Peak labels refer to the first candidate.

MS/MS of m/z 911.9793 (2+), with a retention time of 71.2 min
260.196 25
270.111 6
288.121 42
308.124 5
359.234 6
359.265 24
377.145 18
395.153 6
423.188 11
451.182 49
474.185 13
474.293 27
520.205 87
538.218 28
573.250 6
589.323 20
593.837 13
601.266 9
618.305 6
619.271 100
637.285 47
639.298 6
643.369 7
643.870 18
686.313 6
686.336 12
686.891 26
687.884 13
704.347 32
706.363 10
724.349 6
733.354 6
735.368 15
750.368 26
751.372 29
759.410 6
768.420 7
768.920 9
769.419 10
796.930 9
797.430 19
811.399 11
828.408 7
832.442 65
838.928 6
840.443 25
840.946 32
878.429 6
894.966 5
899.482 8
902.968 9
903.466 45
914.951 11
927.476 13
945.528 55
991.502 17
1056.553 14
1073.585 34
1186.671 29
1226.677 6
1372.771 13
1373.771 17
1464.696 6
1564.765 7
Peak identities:
260.196  y2 +LK
359.265  y3 +V
474.293  y4 +D
589.323  y5 +D
704.347  y6 +D
832.442  y7 +K
945.528  y8 +L
1073.585  y9 +Q
1186.671  y10 +L
593.837  y10++
643.369  y11++ +V
1372.771  y12 +S
686.891  y12++
768.420  y13++ +Y
796.930  y14++ +G
840.443  y15++ +S
288.121  b3 +(+42.01)-TSG
451.182  b4 +Y
538.218  b5 +S
637.285  b6 +V
750.368  b7 +L
878.429  b8 +Q
991.502  b9 +L
1464.696  b13
838.928  b15++ +VL
686.336  y6-H2O
1056.553  y9-NH3
759.410  y13-H2O++
270.111  b3-H2O
520.205  b5-H2O
619.271  b6-H2O
423.188  a4
902.968  precursor-H2O++
903.466  precursor-NH3++
308.124  internal SGY
395.153  internal SGYS
474.185  internal KDDD
768.920  y13++ M+1
769.419  y13++ M+2
840.946  y15++ M+1
1373.771  y12 M+1
Match: (+42.01)-TSGYSVLQLKDDDVLK
ID confidence: very high, 99%
Modified residues: acetylation on the N-terminus | Molecular formula: C80H131N19O29 | Theoretical neutral mass: 1821.9360 Da | Precursor mass error: +4.4 ppm | Explained intensity: 81% | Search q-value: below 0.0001 | Residues the ladder does not order: none

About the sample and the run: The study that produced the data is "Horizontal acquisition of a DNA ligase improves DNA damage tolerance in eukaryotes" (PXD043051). The origin of the sample is Adineta vaga. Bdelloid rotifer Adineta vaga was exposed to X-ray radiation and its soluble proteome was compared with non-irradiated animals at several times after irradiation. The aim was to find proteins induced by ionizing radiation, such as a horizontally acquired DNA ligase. Sample details: material: whole animal soluble protein extract. Proteolysis was carried out with trypsin. The peptides were measured on timsTOF Pro.